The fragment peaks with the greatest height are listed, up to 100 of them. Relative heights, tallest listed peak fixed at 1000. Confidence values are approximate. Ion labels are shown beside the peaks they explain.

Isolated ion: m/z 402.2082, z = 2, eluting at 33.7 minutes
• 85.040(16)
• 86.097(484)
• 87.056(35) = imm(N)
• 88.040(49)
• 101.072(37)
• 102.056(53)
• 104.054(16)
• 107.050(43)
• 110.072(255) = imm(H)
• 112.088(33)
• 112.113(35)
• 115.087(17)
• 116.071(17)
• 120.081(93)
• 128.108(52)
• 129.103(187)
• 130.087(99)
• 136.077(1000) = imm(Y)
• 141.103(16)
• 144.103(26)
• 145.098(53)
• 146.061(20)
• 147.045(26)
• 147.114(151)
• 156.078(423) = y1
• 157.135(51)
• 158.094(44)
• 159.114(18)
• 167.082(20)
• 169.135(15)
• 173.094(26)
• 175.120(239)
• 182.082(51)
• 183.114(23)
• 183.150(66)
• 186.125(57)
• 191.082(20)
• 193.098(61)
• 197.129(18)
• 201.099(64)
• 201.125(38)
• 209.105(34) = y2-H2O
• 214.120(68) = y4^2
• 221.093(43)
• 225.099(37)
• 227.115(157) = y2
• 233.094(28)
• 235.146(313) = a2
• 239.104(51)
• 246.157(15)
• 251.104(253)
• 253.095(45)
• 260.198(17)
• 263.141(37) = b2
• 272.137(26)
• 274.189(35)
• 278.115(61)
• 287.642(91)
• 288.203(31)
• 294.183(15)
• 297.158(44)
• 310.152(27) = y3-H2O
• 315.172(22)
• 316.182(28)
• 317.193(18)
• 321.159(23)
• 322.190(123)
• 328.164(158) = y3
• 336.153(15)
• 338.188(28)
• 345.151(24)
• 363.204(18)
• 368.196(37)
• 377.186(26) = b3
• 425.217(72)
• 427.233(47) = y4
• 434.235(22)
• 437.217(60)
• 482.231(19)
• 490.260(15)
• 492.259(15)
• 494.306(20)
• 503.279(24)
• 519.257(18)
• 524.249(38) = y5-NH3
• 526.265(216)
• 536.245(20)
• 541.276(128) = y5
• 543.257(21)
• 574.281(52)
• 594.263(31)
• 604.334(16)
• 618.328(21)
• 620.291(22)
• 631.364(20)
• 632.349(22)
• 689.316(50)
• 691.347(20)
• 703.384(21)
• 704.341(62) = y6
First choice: VYNVTAH (almost certain, 99%)
Mods: none; Chemical formula: C36H54N10O11; Monoisotopic mass: 802.3974 Da; Precursor error: +5.6 ppm; Backbone bonds with an ion: 6 of 6; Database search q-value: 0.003; Source protein: Large ribosomal subunit protein eL21 (RpL21, Q5UAR8); Residues: 64-70; Organism: Bombyx mori; Precursor neutral mass: 802.402 Da; Peptide ends: one end was not made by the enzyme

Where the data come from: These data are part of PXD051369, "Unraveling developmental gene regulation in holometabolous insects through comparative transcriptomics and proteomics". The sample under study is from Bombyx mori. Experimental condition: material: whole animal; time: egg, freshly laid (white); stage: egg. Peptides were generated by digestion with trypsin. The peptide ions were fragmented by HCD; the mass spectrometer was Orbitrap Exploris 480.